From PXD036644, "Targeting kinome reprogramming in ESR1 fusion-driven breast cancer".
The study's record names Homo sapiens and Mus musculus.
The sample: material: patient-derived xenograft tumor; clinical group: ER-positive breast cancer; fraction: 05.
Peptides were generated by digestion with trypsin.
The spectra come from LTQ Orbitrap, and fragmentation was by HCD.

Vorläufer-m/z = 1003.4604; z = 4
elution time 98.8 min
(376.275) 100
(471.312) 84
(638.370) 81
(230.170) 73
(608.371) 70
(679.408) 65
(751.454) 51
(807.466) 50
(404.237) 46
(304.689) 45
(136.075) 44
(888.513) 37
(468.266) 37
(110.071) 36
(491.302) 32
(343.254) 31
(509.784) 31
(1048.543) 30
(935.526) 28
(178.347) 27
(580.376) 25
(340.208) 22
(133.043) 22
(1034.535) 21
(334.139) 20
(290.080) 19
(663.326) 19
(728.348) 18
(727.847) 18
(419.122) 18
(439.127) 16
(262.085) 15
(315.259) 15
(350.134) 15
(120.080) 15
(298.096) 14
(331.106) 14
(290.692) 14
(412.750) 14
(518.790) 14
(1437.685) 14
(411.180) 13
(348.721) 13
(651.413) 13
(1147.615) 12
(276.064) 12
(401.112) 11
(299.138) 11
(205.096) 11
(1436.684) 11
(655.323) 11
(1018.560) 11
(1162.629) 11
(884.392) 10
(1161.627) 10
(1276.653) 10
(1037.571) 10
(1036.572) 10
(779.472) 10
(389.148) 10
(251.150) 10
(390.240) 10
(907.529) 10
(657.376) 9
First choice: [+229.1629]-IQHAQQTC[+57.0215]EEC[+57.0215]STLFGEYYC[+57.0215]DIC[+57.0215]HLFDK[+229.1629] (99%)
Mods: a TMT 6/10/11-plex tag on the N-terminus, carbamidomethylation on C8, carbamidomethylation on C11, carbamidomethylation on C20, carbamidomethylation on C23 and a TMT 6/10/11-plex tag on K28; Chemical formula: C168[13C]8H262N42[15N]2O55S4; Monoisotopic mass: 4009.8149 Da; Bonds covered: 18 of 27; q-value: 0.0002; Protein's organism: Homo sapiens; Order not fixed by the main ion series: C8-E9, C11-Y19
Peak labels: 376.275 -> y1; 471.312 -> b2; 638.370 -> y3; 230.170 -> whole tag; 608.371 -> b3; 679.408 -> b4; 751.454 -> y4; 807.466 -> b5; 404.237 -> b5²⁺; 304.689 -> b3²⁺; 136.075 -> immonium Y; 888.513 -> y5; 468.266 -> b6²⁺; 110.071 -> immonium H; 491.302 -> y2; 343.254 -> b1; 509.784 -> b7-H2O²⁺; 1048.543 -> y6; 935.526 -> b6; 580.376 -> a3; 340.208 -> b4²⁺; 133.043 -> immonium C(cam); 334.139 -> internal FGE; 290.080 -> internal C[+57.0215]E; 663.326 -> b9²⁺; 728.348 -> b10²⁺ M+1; 727.847 -> b10²⁺; 419.122 -> internal C[+57.0215]EE; 439.127 -> internal YC[+57.0215]D; 262.085 -> internal TC[+57.0215]; 315.259 -> a1; 350.134 -> internal GEY; 120.080 -> immonium F; 298.096 -> internal C[+57.0215]H; 518.790 -> b7²⁺; 1437.685 -> y9 M+1; 411.180 -> internal IC[+57.0215]H; 651.413 -> a4; 276.064 -> internal C[+57.0215]D; 401.112 -> internal C[+57.0215]EE-H2O; 205.096 -> internal FG; 1436.684 -> y9; 1018.560 -> b7-H2O; 1162.629 -> y7 M+1; 1161.627 -> y7; 1276.653 -> y8; 1037.571 -> b7 M+1; 1036.572 -> b7; 779.472 -> a5; 389.148 -> internal C[+57.0215]DI; 251.150 -> internal HL; 907.529 -> a6